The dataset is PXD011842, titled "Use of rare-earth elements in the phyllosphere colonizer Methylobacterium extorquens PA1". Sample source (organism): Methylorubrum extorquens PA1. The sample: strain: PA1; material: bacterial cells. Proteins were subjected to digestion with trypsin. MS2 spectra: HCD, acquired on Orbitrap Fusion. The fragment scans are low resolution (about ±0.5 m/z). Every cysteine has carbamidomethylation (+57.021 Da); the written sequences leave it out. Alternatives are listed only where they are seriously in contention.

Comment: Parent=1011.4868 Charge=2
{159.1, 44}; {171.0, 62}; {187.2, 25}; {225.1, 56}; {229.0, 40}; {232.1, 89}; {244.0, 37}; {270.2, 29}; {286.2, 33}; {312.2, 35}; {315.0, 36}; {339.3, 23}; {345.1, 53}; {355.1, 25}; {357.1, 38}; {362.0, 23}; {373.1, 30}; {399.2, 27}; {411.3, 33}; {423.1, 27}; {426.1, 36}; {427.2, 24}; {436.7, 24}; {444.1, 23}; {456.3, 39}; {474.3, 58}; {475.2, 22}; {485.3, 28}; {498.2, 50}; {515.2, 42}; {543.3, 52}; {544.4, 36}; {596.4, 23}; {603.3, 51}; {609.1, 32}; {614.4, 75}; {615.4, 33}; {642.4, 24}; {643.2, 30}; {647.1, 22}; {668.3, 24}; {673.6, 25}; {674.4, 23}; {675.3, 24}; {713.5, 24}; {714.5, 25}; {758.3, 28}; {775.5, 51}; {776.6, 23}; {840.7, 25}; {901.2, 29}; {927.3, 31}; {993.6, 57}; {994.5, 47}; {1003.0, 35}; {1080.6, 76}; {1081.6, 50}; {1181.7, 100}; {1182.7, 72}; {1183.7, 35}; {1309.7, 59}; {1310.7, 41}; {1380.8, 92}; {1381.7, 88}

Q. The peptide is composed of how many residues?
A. Peptide length = 19 residues.

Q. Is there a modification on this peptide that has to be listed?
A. The answer is no.

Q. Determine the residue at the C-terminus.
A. R (arginine).

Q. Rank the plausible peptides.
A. VAVEGWAQTSSMTAEELGR, probability 0.99

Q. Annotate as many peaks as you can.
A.
ion	m/z
W immonium	159.1
y2	232.1
b3	270.2
b4	399.2
b5	456.3
y4	474.3
y4 isotope	475.2
y5	603.3
b6	642.4
y6	674.4
b7	713.5
y7	775.5
y7 isotope	776.6
y9	993.6
y10	1080.6
y10 isotope	1081.6
y11	1181.7
y11 isotope	1182.7
y12	1309.7
y12 isotope	1310.7
y13	1380.8
y13 isotope	1381.7